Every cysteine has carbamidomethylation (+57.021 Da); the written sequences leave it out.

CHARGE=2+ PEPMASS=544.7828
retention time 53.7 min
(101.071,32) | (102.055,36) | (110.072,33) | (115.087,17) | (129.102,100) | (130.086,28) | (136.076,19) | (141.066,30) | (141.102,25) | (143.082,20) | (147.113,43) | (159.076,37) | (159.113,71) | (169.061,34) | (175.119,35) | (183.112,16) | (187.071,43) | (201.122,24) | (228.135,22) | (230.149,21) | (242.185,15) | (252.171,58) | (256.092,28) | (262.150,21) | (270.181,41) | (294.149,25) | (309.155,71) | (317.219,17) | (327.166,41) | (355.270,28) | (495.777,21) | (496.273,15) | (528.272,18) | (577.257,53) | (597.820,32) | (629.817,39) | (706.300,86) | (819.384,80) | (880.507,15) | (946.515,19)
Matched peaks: none
Likeliest peptide: unidentified

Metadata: This sample is of Mus musculus origin. Experimental condition: genotype: wild type; material: spleen; extract: integral membrane fraction (carbonate-extracted); time: adult. Proteins were digested with trypsin.